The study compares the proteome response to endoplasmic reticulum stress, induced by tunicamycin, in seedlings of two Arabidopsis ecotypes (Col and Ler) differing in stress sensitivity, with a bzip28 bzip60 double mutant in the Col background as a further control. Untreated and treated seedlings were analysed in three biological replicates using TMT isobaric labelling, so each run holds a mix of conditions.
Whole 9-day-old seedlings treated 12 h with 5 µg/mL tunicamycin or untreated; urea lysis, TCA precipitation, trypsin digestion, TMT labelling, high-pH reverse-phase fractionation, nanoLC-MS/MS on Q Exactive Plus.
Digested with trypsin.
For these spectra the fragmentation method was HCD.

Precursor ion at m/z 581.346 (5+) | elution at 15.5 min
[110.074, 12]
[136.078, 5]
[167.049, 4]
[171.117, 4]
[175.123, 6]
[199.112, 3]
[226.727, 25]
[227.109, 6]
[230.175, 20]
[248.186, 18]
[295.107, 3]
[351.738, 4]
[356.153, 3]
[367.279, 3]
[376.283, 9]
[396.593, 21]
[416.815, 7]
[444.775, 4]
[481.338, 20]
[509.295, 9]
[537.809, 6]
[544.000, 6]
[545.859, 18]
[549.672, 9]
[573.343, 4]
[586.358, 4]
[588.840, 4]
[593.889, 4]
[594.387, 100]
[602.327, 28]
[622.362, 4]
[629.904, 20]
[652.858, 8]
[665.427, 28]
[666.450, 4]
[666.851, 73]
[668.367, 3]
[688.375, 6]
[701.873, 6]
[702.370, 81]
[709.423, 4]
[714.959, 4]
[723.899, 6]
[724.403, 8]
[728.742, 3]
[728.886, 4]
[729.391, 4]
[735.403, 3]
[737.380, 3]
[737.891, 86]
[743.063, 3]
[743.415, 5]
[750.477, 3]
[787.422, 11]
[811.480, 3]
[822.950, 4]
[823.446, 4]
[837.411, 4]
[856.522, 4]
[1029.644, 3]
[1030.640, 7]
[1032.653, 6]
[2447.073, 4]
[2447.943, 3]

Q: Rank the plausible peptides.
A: (+229.16)-K(+229.16)DGEEGEEAAVAAPEEVK(+229.16)K(+229.16) (prob. 90%)

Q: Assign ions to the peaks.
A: 171.117 [internal AV], 199.112 [internal PE-28], 227.109 [internal PE], 230.175 [whole tag], 351.738 [b2^2], 356.153 [internal PEE], 367.279 [y2^2], 376.283 [y1], 396.593 [y6^3], 416.815 [y3^2], 444.775 [b4^2], 481.338 [y4^2], 509.295 [b5^2], 537.809 [b6^2], 545.859 [y5^2], 594.387 [y6^2], 602.327 [b7^2], 629.904 [y7^2], 665.427 [y8^2], 666.851 [b8^2], 702.370 [b9^2], 714.959 [y9^2], 728.886 [b10-18^2], 729.391 [b10-18^2 iso1], 737.891 [b10^2], 750.477 [y10^2], 787.422 [b11^2], 822.950 [b12^2], 823.446 [b12^2 iso1]

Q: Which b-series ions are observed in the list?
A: b2, b4, b5, b6, b7, b8, b9, b10, b11 and b12.

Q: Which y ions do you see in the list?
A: y1, y2, y3, y4, y5, y6, y7, y8, y9 and y10.